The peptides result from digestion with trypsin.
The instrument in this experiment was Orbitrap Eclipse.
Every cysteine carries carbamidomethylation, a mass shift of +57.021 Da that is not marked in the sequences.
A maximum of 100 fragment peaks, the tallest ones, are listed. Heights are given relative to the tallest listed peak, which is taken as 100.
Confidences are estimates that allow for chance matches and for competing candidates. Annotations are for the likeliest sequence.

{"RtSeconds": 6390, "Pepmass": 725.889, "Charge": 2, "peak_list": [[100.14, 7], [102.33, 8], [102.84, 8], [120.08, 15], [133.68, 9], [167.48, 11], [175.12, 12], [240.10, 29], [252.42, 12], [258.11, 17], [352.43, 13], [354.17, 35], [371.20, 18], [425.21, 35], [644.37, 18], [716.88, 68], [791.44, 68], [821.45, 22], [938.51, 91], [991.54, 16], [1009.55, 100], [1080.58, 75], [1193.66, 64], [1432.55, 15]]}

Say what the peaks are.
m/z 120.08: imm(F)
m/z 175.12: y1
m/z 240.10: b2-H2O
m/z 258.11: b2
m/z 354.17: b3-NH3
m/z 371.20: b3
m/z 425.21: b4-NH3
m/z 644.37: y5
m/z 716.88: p-H2O++
m/z 791.44: y6
m/z 938.51: y7
m/z 991.54: y8-H2O
m/z 1009.55: y8
m/z 1080.58: y9
m/z 1193.66: y10

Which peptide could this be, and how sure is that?
  QELAAFFQELVR [0.99]

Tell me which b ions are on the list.
b2 and b3.

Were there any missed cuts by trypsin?
No site was missed.

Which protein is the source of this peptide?
LETM1 family protein (TGME49_288400, S8EWP8), residues 417 to 428.

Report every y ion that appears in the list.
y1, y5, y6, y7, y8, y9 and y10.